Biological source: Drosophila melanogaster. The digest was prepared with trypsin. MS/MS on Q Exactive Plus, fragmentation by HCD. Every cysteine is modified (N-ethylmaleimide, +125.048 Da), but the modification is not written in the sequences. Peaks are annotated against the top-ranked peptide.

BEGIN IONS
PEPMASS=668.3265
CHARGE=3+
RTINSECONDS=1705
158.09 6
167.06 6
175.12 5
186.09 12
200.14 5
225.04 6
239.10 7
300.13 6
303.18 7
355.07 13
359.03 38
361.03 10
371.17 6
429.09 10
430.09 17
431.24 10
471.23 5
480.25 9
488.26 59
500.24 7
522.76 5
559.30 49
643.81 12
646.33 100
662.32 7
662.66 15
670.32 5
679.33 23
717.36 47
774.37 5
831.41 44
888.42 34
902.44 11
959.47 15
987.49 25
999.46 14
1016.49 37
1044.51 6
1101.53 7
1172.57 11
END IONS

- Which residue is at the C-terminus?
  Residue: arginine (R).

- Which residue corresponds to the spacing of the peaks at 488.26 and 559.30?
  The gap equals 71.04 and corresponds to alanine (A), which has a residue mass of 71.04.

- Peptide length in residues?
  Number of residues: 26.

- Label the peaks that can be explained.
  {"158.09": "y1-NH3", "175.12": "y1", "186.09": "AN internal", "200.14": "b2", "300.13": "GGAN internal", "303.18": "y3", "431.24": "y5", "471.23": "y6-NH3", "488.26": "y6", "522.76": "b14++", "559.30": "y7", "643.81": "b17++", "662.32": "parent-H2O+++", "662.66": "parent-NH3+++", "670.32": "b18-H2O++", "679.33": "b18++", "774.37": "b10", "888.42": "b12", "902.44": "y11", "959.47": "y12", "987.49": "b13", "999.46": "y13-NH3", "1016.49": "y13", "1044.51": "b14", "1101.53": "b15", "1172.57": "b16"}

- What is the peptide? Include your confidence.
  AKGSSSAGAGGGVGGANASAGGAGAR, probability 99%

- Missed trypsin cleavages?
  Missed after K2; count 1.